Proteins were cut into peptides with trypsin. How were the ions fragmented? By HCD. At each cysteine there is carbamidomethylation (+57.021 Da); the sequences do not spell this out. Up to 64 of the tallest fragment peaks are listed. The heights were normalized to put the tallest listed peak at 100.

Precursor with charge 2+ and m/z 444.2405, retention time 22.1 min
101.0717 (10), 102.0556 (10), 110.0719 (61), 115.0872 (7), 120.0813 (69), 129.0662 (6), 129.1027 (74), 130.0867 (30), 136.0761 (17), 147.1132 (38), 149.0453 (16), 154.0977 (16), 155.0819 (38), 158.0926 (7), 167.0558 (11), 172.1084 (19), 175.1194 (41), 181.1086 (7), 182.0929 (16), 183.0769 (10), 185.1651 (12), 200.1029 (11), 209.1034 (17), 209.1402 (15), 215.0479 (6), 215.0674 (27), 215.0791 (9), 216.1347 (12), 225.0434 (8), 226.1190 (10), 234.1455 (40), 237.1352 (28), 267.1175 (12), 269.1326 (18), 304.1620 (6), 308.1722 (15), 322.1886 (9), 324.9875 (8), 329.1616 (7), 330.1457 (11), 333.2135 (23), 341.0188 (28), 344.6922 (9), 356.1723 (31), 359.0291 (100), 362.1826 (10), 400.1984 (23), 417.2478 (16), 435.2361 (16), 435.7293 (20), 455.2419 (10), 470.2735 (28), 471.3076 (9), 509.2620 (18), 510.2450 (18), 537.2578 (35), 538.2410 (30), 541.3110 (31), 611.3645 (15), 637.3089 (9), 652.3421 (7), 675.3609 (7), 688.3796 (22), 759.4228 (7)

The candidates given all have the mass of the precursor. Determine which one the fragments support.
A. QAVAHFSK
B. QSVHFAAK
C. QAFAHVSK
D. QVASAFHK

Candidate C: QAFAHVSK.

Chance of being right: 99%
Ion assignments:
y1-H2O	129.1027
imm. F	120.0813
imm. H	110.0719
y2	234.1455
y1	147.1132
b5-H2O	537.2578
y5	541.3110
internal FAH	356.1723
b5-NH3	538.2410
y1-NH3	130.0867
y4	470.2735
internal HV	237.1352
y3	333.2135
b4-H2O	400.1984
y6	688.3796
prec-NH3^2	435.7293
a2	172.1084
b5-H2O^2	269.1326
internal AH	209.1034
prec-H2O^2	435.2361
b2-H2O	182.0929
internal HV-CO	209.1402
internal AHV	308.1722
y2-H2O	216.1347
b3-NH3	330.1457
b2	200.1029
internal FAHV	455.2419
b7-H2O^2	362.1826
b2-NH3	183.0769
a1	101.0717
b6-NH3	637.3089
y6^2	344.6922
y7	759.4228
b3-H2O	329.1616
internal AH-CO	181.1086